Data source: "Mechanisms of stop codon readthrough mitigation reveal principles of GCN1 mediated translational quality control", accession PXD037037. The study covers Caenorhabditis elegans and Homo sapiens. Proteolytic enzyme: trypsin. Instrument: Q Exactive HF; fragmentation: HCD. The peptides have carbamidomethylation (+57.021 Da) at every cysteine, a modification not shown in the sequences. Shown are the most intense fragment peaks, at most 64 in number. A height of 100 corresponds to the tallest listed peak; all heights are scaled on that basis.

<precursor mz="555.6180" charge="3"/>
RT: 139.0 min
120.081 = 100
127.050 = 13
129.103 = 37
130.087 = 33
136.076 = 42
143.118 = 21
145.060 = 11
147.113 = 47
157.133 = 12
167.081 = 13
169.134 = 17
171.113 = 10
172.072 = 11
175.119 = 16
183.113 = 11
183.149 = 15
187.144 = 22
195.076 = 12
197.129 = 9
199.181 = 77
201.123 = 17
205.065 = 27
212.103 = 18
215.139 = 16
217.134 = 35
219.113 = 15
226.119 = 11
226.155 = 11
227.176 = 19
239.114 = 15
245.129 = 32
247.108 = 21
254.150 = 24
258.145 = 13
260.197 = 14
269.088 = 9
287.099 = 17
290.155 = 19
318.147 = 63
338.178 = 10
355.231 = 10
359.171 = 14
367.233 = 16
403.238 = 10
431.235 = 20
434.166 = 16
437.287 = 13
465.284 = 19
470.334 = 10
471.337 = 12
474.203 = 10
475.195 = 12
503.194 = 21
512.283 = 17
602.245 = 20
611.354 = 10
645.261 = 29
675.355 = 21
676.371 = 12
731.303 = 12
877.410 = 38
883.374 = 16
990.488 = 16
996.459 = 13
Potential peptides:
1. M[+15.9949]GLIPFISDYHVEK	99%
Mods: oxidation on M1
Molecular formula: C77H117N17O22S
Calculated monoisotopic mass: 1663.8280 Da
Mass error: +2.5 ppm
Matched intensity: 43%
Cleavages seen: 8 of 13
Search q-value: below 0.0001
Protein match: DNA-directed RNA polymerase RpoA/D/Rpb3-type domain-containing protein (rpb-3, Q93338)
Location: 68-81
Neutral mass: 1663.832 Da
Order not shown by the fragments: M1-G2, P5-F6, S8-D9, H11-E13
Fragment matches: 147.113 is y1; 512.283 is y4; 338.178 is y5^2; 877.410 is y7; 205.065 is b2; 318.147 is b3; 431.235 is b4; 675.355 is b6; 990.488 is b9; 129.103 is y1-H2O; 130.087 is y1-NH3; 258.145 is y2-H2O; 254.150 is b3-CH4SO; 367.233 is b4-CH4SO; 611.354 is b6-CH4SO; 290.155 is a3; 403.238 is a4; 120.081 is immonium F; 136.076 is immonium Y